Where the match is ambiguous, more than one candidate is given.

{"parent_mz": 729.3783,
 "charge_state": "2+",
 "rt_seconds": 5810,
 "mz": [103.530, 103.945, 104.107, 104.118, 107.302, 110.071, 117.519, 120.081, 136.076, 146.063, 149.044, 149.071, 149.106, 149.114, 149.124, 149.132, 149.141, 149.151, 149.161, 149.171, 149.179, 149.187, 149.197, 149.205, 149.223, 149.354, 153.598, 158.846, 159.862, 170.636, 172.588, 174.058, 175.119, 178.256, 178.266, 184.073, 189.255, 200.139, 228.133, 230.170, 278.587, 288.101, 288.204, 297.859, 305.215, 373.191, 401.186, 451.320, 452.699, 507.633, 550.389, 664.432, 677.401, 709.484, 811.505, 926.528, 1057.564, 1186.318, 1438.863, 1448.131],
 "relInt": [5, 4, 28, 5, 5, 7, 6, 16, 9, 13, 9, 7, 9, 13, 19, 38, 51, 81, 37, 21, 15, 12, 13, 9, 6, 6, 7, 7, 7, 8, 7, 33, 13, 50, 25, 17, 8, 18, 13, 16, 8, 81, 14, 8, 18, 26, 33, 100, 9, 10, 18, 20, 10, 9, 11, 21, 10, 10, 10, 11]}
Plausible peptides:
#1 [Acetyl]-MNIMDFNVK[TMTpro] | 0.99
Modified residues: acetylation on the N-terminus and a TMTpro tag on K9
Elemental formula: C58[13C]7H105N13[15N]2O18S2
Mass error: +2.8 ppm
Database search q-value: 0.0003
Protein: Endophilin-B1 (Sh3glb1, Q9JK48)
Protein positions: 1-9
Taxon: Mus musculus
Measured neutral mass: 1456.742 Da
Order taken from the database: none
Assigned peaks: 451.320 y1 +K[TMTpro]; 550.389 y2 +V; 664.432 y3 +N; 811.505 y4 +F; 926.528 y5 +D; 1057.564 y6 +M; 174.058 b1 +[Acetyl]-M; 288.101 b2 +N; 401.186 b3 +I; 146.063 a1; 373.191 a3; 120.081 imm(F); 305.215 intact tag

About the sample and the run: Sample source (organism): Mus musculus. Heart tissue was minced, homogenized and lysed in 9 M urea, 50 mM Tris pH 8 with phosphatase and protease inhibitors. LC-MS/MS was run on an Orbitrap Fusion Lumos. Recorded for this sample: material: heart. enzyme=trypsin. Instrument: Orbitrap Fusion Lumos, HCD.